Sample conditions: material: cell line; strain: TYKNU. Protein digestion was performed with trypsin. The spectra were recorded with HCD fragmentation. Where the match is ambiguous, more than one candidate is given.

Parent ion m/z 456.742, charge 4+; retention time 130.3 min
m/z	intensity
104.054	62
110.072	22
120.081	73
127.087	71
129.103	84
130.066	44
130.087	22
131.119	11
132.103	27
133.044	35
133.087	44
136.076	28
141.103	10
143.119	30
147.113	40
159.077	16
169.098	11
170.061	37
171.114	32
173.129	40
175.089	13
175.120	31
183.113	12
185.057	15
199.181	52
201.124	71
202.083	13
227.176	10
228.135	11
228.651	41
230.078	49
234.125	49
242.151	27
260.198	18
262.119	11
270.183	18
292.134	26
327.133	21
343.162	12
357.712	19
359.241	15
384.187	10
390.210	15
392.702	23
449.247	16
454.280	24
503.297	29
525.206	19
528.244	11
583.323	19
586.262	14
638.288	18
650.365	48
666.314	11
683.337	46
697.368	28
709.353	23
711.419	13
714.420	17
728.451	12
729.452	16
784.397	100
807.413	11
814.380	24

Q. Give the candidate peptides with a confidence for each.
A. DLKPDNMLISNEGHIK
ID confidence: 99%
Other possibilities: none close

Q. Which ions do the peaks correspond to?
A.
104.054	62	Imm-M
110.072	22	Imm-H
120.081	73	n/a
127.087	71	n/a
129.103	84	y1-H2O
130.066	44	n/a
130.087	22	y1-NH3
131.119	11	n/a
132.103	27	n/a
133.044	35	n/a
133.087	44	n/a
136.076	28	n/a
141.103	10	n/a
143.119	30	n/a
147.113	40	y1
159.077	16	n/a
169.098	11	n/a
170.061	37	n/a
171.114	32	n/a
173.129	40	n/a
175.089	13	n/a
175.120	31	n/a
183.113	12	n/a
185.057	15	n/a
199.181	52	n/a
201.124	71	a2
202.083	13	n/a
227.176	10	n/a
228.135	11	n/a
228.651	41	n/a
230.078	49	n/a
234.125	49	n/a
242.151	27	n/a
260.198	18	y2
262.119	11	n/a
270.183	18	n/a
292.134	26	n/a
327.133	21	PDN internal
343.162	12	n/a
357.712	19	n/a
359.241	15	n/a
384.187	10	y7-NH3 2+
390.210	15	n/a
392.702	23	y7 2+
449.247	16	y8 2+
454.280	24	y4
503.297	29	n/a
525.206	19	n/a
528.244	11	n/a
583.323	19	y5
586.262	14	n/a
638.288	18	n/a
650.365	48	n/a
666.314	11	b6-NH3
683.337	46	b6
697.368	28	y6
709.353	23	n/a
711.419	13	n/a
714.420	17	n/a
728.451	12	n/a
729.452	16	n/a
784.397	100	y7
807.413	11	n/a
814.380	24	b7

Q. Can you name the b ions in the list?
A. b6 and b7.

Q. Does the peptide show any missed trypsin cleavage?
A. None present.

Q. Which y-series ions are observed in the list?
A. y1, y2, y4, y5, y6, y7 and y8.

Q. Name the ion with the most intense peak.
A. The peak at m/z 784.397 is y7: the last 7 residues (SNEGHIK), charge 1+.